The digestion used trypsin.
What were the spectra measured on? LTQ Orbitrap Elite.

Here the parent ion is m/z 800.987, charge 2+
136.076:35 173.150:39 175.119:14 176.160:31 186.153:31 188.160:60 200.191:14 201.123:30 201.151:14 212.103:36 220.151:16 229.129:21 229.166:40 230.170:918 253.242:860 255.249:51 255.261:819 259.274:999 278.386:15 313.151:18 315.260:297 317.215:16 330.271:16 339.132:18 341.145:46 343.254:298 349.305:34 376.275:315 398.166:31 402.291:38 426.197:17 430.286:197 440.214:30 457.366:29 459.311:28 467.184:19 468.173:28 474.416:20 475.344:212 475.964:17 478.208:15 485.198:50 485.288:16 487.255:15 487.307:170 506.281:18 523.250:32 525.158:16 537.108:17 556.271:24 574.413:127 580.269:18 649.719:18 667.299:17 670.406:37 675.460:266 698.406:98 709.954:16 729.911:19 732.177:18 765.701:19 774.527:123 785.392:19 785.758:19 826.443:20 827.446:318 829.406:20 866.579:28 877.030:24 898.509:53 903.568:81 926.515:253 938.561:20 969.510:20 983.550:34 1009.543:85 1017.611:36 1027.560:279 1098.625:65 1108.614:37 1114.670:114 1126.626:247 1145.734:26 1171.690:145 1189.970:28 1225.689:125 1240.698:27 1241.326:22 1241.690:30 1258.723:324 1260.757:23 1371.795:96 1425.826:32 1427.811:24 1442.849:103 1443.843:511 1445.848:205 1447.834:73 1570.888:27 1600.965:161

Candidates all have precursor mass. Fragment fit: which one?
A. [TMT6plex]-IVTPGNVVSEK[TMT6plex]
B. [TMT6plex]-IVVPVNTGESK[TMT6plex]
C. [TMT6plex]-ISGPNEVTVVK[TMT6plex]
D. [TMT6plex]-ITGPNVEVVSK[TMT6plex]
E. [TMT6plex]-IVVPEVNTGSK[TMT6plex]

Best fit: C
Count of matched b and y ions: 4 for A, 4 for B, 19 for C, 4 for D and 4 for E.

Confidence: confident
Peak identities:
int VT 201.123
int PN 212.103
intact tag 230.170
a1 315.260
int PNE 341.145
b1 343.254
y1 376.275
int GPNE 398.166
a2 402.291
b2 430.286
int PNEV 440.214
a3 459.311
y2 475.344
b3 487.307
y3 574.413
a5 670.406
y4 675.460
b5 698.406
y5 774.527
b6 827.446
y6 903.568
b7 926.515
b8-H2O 1009.543
y7 1017.611
b8 1027.560
b9-H2O 1108.614
y8 1114.670
b9 1126.626
y9 1171.690
b10 1225.689
y10-H2O 1240.698
y10-NH3 1241.690
y10 1258.723
precursor 1600.965